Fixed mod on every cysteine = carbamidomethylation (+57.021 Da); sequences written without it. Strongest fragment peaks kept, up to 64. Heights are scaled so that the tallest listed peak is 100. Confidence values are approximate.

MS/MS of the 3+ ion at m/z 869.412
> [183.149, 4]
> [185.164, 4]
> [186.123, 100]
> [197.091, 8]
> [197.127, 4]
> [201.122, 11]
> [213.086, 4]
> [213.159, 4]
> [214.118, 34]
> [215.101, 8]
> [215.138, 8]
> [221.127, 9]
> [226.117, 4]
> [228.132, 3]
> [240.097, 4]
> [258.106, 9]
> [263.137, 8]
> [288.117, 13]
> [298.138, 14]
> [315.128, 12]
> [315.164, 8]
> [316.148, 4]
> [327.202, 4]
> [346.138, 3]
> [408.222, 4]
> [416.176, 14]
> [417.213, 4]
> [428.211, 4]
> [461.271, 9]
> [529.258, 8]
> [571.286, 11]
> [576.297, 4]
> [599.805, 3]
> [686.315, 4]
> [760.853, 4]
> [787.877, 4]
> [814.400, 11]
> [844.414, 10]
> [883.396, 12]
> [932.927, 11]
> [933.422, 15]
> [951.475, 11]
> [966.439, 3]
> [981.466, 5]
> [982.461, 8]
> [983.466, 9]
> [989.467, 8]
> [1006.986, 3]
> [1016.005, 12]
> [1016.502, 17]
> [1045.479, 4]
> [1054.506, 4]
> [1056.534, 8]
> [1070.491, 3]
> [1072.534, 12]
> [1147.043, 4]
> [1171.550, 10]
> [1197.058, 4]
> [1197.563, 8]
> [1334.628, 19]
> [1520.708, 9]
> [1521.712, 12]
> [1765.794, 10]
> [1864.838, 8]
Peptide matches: {"NVTGEQIVNMWYDEIKDYNFK": 0.99}
PTMs: none
Theoretical neutral mass: 2605.2159 Da
Protein match: SCP domain-containing protein (TRIADDRAFT_51643, B3RKD7)
Protein positions: 84-104
Precursor neutral mass: 2605.214 Da
Fragment annotation: y3 408.222, y4 571.286, y5 686.315, y6 814.400, y8 1056.534, y9 1171.550, y10 1334.628, y11 1520.708, y11++ 760.853, y13 1765.794, y13++ 883.396, y14 1864.838, y14++ 932.927, y15++ 989.467, y19++ 1197.058, b2 214.118, b3 315.164, b2-NH3 197.091, b3-NH3 298.138, a2 186.123, internal-IV-CO 185.164, internal-VT 201.122, internal-IV 213.159, internal-EQ-H2O 240.097, internal-EQ 258.106, internal-TGE 288.117, internal-GEQ 315.128, internal-IVN 327.202, internal-TGEQ 416.176, internal-GEQI 428.211, y14++ iso1 933.422, y19++ iso1 1197.563, y11 iso1 1521.712

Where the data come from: The sample was obtained from Trichoplax sp. H2. Conditions of this sample: material: whole animals. The digestion used trypsin. How were the spectra acquired? On Q Exactive, using HCD.